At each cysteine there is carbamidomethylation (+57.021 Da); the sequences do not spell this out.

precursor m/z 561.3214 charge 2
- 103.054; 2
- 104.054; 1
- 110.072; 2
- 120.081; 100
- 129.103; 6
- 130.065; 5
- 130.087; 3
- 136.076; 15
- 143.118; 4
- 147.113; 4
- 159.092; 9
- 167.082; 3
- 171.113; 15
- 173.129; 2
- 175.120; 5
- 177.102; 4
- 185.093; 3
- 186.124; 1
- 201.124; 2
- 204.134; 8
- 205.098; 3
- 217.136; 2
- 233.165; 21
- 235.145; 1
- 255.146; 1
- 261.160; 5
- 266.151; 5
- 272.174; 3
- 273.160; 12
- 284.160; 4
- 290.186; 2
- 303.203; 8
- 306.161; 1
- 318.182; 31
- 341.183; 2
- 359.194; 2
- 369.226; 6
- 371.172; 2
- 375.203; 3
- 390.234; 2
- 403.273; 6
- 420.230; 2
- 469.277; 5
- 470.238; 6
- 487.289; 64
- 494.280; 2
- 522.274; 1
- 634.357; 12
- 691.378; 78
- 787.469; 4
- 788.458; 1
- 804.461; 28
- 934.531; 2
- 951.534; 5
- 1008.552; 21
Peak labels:
147.11 y1
204.13 y2
303.20 y3
390.23 y4
487.29 y5
634.36 y6
691.38 y7
804.46 y8
951.53 y9
1008.55 y10
171.11 b2
318.18 b3
129.10 y1-H2O
130.09 y1-NH3
186.12 y2-H2O
469.28 y5-H2O
235.15 y5-H2O++
143.12 a2
290.19 a3
167.08 internal PS-H2O
177.10 internal GF-CO
185.09 internal PS
205.10 internal GF
233.17 internal FI-CO
261.16 internal FI
266.15 internal PSV-H2O
284.16 internal PSV
341.18 internal PSVG
375.20 internal GFIG
120.08 immonium F
Best hit: IGFIGFPSVGK [0.99]
Molecular formula: C55H84N12O13
Theoretical neutral mass: 1120.6281 Da
Error: +0.1 ppm
Bond coverage: 10 of 10
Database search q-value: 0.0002
Observed mass: 1120.628 Da
Order not fixed by the main ion series: none

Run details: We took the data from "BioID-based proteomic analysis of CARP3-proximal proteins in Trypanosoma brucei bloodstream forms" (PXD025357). This sample is of Trypanosoma brucei origin. Recorded for this sample: material: cells; time: bloodstream form. The digestion used trypsin. What were the spectra measured on? Q Exactive. Note that fragments of known charge are reported as if singly charged.